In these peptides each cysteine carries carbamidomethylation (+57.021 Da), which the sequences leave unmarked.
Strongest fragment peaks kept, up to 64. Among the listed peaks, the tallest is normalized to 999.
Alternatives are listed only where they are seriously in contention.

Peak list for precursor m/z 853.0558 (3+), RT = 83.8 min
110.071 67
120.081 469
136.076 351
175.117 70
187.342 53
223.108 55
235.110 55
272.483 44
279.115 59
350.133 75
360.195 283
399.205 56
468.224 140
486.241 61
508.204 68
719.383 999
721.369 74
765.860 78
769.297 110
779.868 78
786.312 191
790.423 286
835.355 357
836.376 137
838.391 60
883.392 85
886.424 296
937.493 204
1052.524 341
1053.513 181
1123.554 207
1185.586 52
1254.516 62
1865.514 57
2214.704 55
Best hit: FMTENYPPGFSYADFAPQFTAR (confidence 90%)
Theoretical neutral mass: 2556.1420 Da
Cleavages seen: 8 of 21
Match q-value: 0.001
Source protein: Tissue alpha-L-fucosidase (Fuca1, Q99LJ1)
Residues: 78-99
Order not shown by the fragments: F1-M2, T3-Y6, P7-Y12, P17-A21
Peak annotations: 175.117 y1; 719.383 y6; 360.195 y6++; 790.423 y7; 937.493 y8; 1052.524 y9; 1123.554 y10; 886.424 y16++; 279.115 b2; 786.312 b6; 769.297 b6-NH3; 1254.516 b11-NH3; 235.110 int. FS; 350.133 int. YAD; 399.205 int. PPGF; 508.204 int. TENY; 120.081 imm F; 136.076 imm Y

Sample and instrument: The material is from Mus musculus. Recorded for this sample: material: primary myoblasts; genotype: floxed control (Tnf flox); time: 2 days differentiation; extract: cytoplasmic protein fraction. Digestion of the proteins employed trypsin. Tandem mass spectra were obtained on Orbitrap Exploris 480 by means of HCD fragmentation.